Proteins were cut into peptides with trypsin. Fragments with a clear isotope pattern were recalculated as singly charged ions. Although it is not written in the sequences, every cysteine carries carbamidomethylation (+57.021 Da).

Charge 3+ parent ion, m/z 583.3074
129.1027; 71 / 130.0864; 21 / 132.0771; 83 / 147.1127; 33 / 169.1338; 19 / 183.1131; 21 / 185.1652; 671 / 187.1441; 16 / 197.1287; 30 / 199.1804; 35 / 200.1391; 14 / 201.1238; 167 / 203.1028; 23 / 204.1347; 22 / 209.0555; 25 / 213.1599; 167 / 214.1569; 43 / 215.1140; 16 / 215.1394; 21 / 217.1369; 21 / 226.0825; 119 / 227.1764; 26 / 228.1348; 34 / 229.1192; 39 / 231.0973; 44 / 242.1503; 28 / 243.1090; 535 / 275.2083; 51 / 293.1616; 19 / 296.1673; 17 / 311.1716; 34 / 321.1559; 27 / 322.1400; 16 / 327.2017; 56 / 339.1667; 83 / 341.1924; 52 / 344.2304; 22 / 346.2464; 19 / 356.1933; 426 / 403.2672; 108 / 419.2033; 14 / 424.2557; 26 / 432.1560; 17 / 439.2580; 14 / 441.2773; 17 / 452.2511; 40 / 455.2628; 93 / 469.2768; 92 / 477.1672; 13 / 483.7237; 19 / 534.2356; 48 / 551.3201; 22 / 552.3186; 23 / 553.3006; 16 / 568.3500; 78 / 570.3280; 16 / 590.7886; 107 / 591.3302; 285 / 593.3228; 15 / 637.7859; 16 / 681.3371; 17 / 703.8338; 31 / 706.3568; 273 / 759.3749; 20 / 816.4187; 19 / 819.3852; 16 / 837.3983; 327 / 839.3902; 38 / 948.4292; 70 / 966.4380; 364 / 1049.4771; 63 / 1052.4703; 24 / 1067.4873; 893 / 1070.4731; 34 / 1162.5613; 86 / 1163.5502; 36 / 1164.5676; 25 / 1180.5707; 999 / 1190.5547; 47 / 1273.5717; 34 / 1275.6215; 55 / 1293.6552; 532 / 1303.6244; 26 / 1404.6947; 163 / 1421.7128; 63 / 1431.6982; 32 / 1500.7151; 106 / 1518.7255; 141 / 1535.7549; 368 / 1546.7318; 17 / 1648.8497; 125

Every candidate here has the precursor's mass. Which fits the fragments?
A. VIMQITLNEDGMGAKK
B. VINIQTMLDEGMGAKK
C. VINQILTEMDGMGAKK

Answer: C (VINQILTEMDGMGAKK).

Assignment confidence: 0.99
Fragment ions: 1180.5707 (y11); 1067.4873 (y10); 185.1652 (a2); 243.1090 (NQ internal); 1293.6552 (y12); 356.1933 (INQ internal); 1535.7549 (y14); 966.4380 (y9); 837.3983 (y8); 591.3302 (y6); 706.3568 (y7); 213.1599 (b2); 1404.6947 (y13-NH3); 1518.7255 (y14-NH3); 1648.8497 (y15); 403.2672 (y4); 590.7886 (y11^2+); 455.2628 (b4); 469.2768 (INQI internal); 1162.5613 (y11-H2O); 568.3500 (b5); 129.1027 (y1-H2O); 948.4292 (y9-H2O); 1049.4771 (y10-H2O); 1421.7128 (y13); 327.2017 (b3); 275.2083 (y2); 231.0973 (TE internal); 214.1569 (QI-CO internal); 1163.5502 (y11-NH3); 199.1804 (IL-CO internal); 228.1348 (IN internal); 147.1127 (y1); 197.1287 (LT-H2O internal); 242.1503 (QI internal); 227.1764 (IL internal); 203.1028 (TE-CO internal); 551.3201 (b5-NH3); 130.0864 (y1-NH3); 215.1394 (LT internal); 759.3749 (y14-H2O^2+); 346.2464 (y3); 483.7237 (y9^2+); 816.4187 (y15-NH3^2+); 296.1673 (y6^2+); 819.3852 (y8-H2O); 215.1140 (NQ-CO internal); 187.1441 (LT-CO internal); 200.1391 (AK internal); 419.2033 (y8^2+); 477.1672 (TEMD internal)